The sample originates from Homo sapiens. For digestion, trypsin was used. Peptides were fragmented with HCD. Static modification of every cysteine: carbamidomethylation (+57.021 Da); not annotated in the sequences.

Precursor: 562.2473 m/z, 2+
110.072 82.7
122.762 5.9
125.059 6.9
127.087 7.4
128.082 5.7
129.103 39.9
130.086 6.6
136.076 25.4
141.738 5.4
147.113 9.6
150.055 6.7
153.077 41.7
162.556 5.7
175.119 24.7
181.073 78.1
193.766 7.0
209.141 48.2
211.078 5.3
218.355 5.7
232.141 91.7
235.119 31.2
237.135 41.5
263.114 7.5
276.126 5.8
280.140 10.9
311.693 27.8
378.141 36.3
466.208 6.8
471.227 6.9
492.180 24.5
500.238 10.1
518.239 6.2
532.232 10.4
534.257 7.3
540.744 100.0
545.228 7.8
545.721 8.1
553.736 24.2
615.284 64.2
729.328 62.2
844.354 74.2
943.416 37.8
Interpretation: [Carbamyl]-HVDNPNGDGR
Estimated confidence: confident
Lower-ranked matches: nothing close
Modified residues: carbamylation on the N-terminus
Explained intensity: 55%
Cleavages seen: 6 of 9
Precursor neutral mass: 1122.480 Da
Residues the ladder does not order: P5-D8
Fragment assignments:
110.072 82.7 imm H
122.762 5.9 n/a
125.059 6.9 n/a
127.087 7.4 n/a
128.082 5.7 n/a
129.103 39.9 n/a
130.086 6.6 n/a
136.076 25.4 n/a
141.738 5.4 n/a
147.113 9.6 n/a
150.055 6.7 n/a
153.077 41.7 a1
162.556 5.7 n/a
175.119 24.7 y1
181.073 78.1 b1
193.766 7.0 n/a
209.141 48.2 n/a
211.078 5.3 n/a
218.355 5.7 n/a
232.141 91.7 y2
235.119 31.2 n/a
237.135 41.5 n/a
263.114 7.5 n/a
276.126 5.8 n/a
280.140 10.9 b2
311.693 27.8 n/a
378.141 36.3 n/a
466.208 6.8 n/a
471.227 6.9 n/a
492.180 24.5 b4-NH3
500.238 10.1 n/a
518.239 6.2 n/a
532.232 10.4 n/a
534.257 7.3 n/a
540.744 100.0 n/a
545.228 7.8 n/a
545.721 8.1 n/a
553.736 24.2 precursor-NH3 2+
615.284 64.2 y6
729.328 62.2 y7
844.354 74.2 y8
943.416 37.8 y9